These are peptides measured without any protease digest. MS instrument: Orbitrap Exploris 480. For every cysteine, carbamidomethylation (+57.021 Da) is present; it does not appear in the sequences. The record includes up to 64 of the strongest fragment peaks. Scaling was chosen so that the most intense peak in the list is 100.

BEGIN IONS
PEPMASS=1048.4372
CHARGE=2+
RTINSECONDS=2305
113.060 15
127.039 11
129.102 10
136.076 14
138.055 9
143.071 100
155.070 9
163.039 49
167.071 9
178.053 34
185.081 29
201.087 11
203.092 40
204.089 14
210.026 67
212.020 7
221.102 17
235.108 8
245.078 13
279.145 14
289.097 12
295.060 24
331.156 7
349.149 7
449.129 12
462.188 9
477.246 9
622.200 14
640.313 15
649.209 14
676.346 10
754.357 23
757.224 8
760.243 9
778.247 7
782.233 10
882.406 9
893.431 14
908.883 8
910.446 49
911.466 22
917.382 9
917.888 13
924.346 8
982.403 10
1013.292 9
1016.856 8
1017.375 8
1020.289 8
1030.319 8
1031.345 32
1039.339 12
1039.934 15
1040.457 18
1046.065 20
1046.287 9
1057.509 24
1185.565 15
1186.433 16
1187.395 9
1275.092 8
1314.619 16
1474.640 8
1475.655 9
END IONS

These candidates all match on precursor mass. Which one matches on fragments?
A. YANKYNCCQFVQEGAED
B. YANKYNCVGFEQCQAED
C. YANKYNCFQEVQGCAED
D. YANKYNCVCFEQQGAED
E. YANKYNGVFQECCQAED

The peptide is YANKYNGVFQECCQAED (E).

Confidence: probable
Assigned peaks:
- 462.188: y4+
- 782.233: y6+
- 1039.339: y8+
- 1186.433: y9+
- 235.108: b2+
- 349.149: b3+
- 477.246: b4+
- 640.313: b5+
- 754.357: b6+
- 910.446: b8+
- 1057.509: b9+
- 1185.565: b10+
- 1314.619: b11+
- 1474.640: b12+
- 917.382: b15++
- 245.078: y2-H2O+
- 893.431: b8-NH3+
- 908.883: b15-NH3++
- 1039.934: parent-NH3++
- 449.129: internal CCQ
- 136.076: imm Y
- 917.888: b15++ 13C
- 1475.655: b12+ 13C